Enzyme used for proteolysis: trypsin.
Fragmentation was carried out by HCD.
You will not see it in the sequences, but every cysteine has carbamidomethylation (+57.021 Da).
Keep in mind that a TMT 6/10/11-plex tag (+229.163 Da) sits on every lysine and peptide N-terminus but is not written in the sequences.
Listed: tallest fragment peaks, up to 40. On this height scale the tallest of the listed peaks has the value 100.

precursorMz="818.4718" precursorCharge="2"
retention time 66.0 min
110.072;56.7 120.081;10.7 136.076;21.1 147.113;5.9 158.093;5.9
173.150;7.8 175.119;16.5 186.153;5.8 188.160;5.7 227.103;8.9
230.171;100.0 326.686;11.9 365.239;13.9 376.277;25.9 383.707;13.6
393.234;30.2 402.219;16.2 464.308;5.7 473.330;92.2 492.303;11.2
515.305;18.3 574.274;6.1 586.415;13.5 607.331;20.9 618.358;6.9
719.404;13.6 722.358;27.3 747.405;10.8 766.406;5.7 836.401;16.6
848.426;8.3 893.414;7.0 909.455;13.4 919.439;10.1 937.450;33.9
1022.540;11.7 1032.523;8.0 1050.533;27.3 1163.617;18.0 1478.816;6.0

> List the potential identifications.
YVDDNTLLPK
Confidence: 99%

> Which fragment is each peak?
136.076 Y immonium | 230.171 intact tag | 365.239 a1 | 376.277 y1 | 393.234 b1 | 464.308 a2 | 473.330 y2 | 492.303 b2 | 586.415 y3 | 607.331 b3 | 722.358 b4 | 836.401 b5 | 909.455 a6 | 919.439 b6-H2O | 937.450 b6 | 1022.540 a7 | 1032.523 b7-H2O | 1050.533 b7 | 1163.617 b8

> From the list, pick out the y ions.
y1, y2 and y3.

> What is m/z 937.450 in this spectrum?
m/z 937.450 represents b6, namely the first 6 residues (YVDDNT), charge 1+.

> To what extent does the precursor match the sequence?
Since the calculated m/z is 818.4715, the error works out to +0.3 ppm.

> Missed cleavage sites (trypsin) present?
Missed sites: 0.